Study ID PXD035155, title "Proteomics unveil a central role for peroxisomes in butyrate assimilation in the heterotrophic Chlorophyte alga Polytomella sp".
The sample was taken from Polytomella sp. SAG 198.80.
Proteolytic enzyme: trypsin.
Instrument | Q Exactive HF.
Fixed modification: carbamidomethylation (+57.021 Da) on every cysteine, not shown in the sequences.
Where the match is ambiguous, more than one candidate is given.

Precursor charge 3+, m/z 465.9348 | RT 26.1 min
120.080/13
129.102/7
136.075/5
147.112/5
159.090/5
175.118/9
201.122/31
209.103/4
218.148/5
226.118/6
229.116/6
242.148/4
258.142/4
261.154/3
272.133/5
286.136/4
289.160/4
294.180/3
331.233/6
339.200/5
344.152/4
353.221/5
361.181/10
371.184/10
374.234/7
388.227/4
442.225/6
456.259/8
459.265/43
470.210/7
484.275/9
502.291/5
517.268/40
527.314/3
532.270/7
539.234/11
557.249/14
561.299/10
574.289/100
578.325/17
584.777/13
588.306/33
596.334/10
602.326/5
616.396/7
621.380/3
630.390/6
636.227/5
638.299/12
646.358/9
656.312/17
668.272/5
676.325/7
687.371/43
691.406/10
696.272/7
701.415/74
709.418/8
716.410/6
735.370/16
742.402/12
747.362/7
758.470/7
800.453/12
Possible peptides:
- EKLPQLIDAVNR - high, 99%
Modifications: none; Chemical formula: C61H106N18O19; Mass error: -4.0 ppm; Intensity explained: 36%; Bond coverage: 8 of 11; Measured neutral mass: 1394.783 Da
Annotation:
175.118 y1
258.142 b2
272.133 y2-NH3
286.136 int DAV
289.160 y2
339.200 int LPQ
353.221 b3-H2O
388.227 y3
459.265 y4
574.289 y5
578.325 b5-H2O
596.334 b5
687.371 y6
691.406 b6-H2O
709.418 b6
800.453 y7